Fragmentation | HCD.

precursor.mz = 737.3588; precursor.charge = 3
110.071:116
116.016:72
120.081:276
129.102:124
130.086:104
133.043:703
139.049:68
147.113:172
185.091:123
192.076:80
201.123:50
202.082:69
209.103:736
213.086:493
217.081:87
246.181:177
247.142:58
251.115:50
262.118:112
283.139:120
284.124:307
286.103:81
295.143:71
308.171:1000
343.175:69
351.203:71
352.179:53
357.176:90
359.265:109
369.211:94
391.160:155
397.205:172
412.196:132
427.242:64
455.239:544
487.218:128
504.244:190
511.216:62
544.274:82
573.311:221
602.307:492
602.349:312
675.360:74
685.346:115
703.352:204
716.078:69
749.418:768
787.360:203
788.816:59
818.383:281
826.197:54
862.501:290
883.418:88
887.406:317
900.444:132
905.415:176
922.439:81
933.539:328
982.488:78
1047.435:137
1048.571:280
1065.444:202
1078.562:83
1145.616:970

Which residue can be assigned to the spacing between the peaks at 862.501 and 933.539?
Taking the difference yields 71.038, in agreement with alanine (A), residue mass 71.037.

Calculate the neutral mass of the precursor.
Neutral mass: 2209.055 Da; formula: (m/z − 1.00728) × 3.

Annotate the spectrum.
147.113: y1
246.181: y2
359.265: y3
602.349: y5
749.418: y6
862.501: y7
933.539: y8
1048.571: y9
1145.616: y10
573.311: y10++
209.103: b2
308.171: b3
455.239: b4
602.307: b5
703.352: b6
352.179: b6++
818.383: b7
905.415: b8
1065.444: b9
129.102: y1-H2O
130.086: y1-NH3
685.346: b6-H2O
343.175: b6-H2O++
887.406: b8-H2O
1047.435: b9-H2O
427.242: a4
675.360: a6
185.091: internal PD-CO
213.086: internal PD
217.081: internal TD
247.142: internal VF
262.118: internal FN
284.124: internal PDA
295.143: internal FF
357.176: internal NEL
391.160: internal FNE
397.205: internal PDAL
504.244: internal LFNE
511.216: internal FFTD
544.274: internal PDALF
110.071: immonium H
120.081: immonium F
133.043: immonium C(cam)

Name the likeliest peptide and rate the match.
AHVFFTDSC[Carbamidomethyl]PDALFNELVK
Confidence: 99%
Could also be: none found